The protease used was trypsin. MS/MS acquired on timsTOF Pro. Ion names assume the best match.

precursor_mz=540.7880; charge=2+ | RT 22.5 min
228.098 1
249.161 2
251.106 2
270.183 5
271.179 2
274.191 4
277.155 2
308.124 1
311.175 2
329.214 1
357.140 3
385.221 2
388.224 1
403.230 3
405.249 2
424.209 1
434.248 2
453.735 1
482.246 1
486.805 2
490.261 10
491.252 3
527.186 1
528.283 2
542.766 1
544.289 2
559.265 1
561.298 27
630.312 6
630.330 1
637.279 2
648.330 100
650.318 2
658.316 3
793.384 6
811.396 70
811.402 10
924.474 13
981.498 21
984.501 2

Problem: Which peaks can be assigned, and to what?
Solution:
403.230 → y3
490.261 → y4
561.298 → y5
648.330 → y6
811.396 → y7
924.474 → y8
981.498 → y9
491.252 → y9++
270.183 → b3
385.221 → y3-H2O
793.384 → y7-H2O
453.735 → y8-H2O++
482.246 → y9-H2O++
249.161 → internal LY-CO
277.155 → internal LY

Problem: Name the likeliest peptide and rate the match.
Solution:
  VGLYSASEVR [0.99]

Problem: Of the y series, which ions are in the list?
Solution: y3, y4, y5, y6, y7, y8 and y9.

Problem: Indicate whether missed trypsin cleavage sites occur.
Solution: None were missed.